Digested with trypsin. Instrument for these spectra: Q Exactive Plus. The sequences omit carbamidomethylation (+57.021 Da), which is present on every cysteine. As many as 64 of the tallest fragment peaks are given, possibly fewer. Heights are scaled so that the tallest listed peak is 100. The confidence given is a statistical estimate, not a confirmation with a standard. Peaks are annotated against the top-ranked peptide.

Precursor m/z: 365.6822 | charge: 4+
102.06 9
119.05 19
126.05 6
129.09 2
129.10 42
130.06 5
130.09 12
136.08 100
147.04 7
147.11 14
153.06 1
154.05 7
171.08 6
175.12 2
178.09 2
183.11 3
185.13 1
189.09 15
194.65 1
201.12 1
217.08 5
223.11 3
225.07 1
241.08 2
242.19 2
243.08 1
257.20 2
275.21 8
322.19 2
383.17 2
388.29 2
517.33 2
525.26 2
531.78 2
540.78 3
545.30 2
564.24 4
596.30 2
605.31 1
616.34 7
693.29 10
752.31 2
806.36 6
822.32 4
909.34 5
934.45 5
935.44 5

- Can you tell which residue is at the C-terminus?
  Residue: lysine (K).

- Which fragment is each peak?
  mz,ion
102.06,imm(E)
129.10,y1-H2O
130.09,y1-NH3
136.08,imm(Y)
147.11,y1
189.09,int SE-CO
194.65,y3²⁺
217.08,int SE
223.11,a2
242.19,int IK
257.20,y2-H2O
275.21,y2
388.29,y3
517.33,y4
531.78,y8-H2O²⁺
540.78,y8²⁺
564.24,int EDRY
596.30,y9-H2O²⁺
605.31,y9²⁺

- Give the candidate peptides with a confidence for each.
  YSEDRYEEIKK
Assignment confidence: 99%
Next best: none close

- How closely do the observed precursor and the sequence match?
  The mass error is +0.4 ppm, as the calculated m/z is 365.6820.